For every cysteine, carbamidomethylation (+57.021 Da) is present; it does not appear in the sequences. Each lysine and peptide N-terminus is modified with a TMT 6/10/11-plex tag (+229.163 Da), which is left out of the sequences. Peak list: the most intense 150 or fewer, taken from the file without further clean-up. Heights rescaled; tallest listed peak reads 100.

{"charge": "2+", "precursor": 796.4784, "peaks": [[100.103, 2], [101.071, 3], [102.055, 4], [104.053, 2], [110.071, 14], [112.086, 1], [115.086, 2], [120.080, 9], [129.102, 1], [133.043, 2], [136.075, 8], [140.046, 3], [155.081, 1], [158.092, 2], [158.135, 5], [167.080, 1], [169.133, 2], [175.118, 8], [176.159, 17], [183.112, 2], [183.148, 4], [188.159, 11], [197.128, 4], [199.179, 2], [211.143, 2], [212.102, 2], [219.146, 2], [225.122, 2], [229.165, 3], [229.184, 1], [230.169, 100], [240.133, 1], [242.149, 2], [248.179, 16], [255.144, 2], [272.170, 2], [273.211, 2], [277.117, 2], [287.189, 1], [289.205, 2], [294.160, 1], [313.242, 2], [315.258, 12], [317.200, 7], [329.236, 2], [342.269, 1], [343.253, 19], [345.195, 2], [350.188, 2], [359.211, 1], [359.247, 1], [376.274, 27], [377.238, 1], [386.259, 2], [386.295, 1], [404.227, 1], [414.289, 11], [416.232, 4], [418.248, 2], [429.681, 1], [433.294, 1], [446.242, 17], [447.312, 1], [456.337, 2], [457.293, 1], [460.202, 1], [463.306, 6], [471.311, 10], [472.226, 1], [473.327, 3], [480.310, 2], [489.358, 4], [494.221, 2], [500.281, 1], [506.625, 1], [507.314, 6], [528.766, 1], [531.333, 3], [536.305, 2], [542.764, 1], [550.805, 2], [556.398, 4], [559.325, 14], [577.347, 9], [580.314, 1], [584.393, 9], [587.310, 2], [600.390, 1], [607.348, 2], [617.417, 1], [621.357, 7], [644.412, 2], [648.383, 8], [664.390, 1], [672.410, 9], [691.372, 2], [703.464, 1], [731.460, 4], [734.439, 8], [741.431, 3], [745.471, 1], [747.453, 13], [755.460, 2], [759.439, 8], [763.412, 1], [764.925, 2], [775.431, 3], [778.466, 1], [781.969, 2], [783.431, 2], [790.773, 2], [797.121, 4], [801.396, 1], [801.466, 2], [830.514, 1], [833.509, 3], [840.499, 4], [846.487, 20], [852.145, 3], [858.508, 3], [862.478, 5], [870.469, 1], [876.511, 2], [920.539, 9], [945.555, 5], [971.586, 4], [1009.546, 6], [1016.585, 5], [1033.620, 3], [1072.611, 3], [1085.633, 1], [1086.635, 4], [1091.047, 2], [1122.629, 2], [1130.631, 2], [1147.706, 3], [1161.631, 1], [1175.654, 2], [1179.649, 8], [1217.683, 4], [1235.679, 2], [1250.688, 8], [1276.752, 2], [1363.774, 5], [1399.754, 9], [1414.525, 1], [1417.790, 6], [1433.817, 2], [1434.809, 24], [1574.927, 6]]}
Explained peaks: 102.055 = E immonium, 104.053 = M immonium, 230.169 = whole tag, 289.205 = a1, 317.200 = b1, 359.247 = y1-NH3, 376.274 = y1, 418.248 = a2, 446.242 = b2, 507.314 = y2, 531.333 = a3, 559.325 = b3, 621.357 = y3, 644.412 = a4, 672.410 = b4, 734.439 = y4, 741.431 = b5-H2O, 759.439 = b5, 830.514 = a6, 833.509 = y5, 840.499 = b6-H2O, 858.508 = b6, 920.539 = y6, 971.586 = b7, 1033.620 = y7, 1085.633 = b8
Candidate: SELISVLNMK
Conf.: firm, 99%
Runners-up: none close
Calculated mass: 1590.9421 Da | Cleavages seen: 9 of 9 | Source protein: Methyltransferase type 11 domain-containing protein (NEMVEDRAFT_v1g242449, A7S2R1) | Position in protein: 64-73

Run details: Taxonomy: Nematostella vectensis. Sample conditions: material: decellularized mesoglea (extracellular matrix). Proteolysis: trypsin. The data come from Q Exactive.